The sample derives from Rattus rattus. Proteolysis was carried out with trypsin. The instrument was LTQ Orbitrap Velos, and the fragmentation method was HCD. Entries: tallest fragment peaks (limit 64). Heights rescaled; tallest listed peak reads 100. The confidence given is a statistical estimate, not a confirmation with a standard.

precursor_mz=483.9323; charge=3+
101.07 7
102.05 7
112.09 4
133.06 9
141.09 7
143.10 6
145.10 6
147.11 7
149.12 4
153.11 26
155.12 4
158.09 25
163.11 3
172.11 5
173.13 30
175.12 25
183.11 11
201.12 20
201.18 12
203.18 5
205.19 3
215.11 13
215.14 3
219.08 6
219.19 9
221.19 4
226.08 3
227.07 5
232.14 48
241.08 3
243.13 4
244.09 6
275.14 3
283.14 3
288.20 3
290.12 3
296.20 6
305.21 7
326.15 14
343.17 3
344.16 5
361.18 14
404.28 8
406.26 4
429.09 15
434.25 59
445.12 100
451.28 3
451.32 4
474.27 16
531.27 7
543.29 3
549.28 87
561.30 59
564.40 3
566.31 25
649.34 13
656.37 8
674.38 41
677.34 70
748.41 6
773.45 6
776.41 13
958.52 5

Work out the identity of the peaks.
175.12 [y1 +R], 232.14 [y2 +G], 361.18 [y3 +E], 474.27 [y4 +L], 561.30 [y5 +S], 674.38 [y6 +L], 773.45 [y7 +V], 434.25 [b1 +(itraq8)-E], 549.28 [b2 +D], 677.34 [b3 +Q], 776.41 [b4 +V], 158.09 [y1-NH3], 215.11 [y2-NH3], 343.17 [y3-H2O], 344.16 [y3-NH3], 543.29 [y5-H2O], 656.37 [y6-H2O], 531.27 [b2-H2O], 958.52 [b6-H2O], 406.26 [a1], 649.34 [a3], 748.41 [a4], 173.13 [internal-LS-CO], 183.11 [internal-LS-H2O], 201.12 [internal-LS], 215.14 [internal-LE-CO], 243.13 [internal-LE], 244.09 [internal-DQ], 101.07 [Imm-Q], 102.05 [Imm-E], 112.09 [Imm-R-NH3], 305.21 [whole tag]

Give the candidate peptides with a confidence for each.
(itraq8)-EDQVLSLEGR, 99%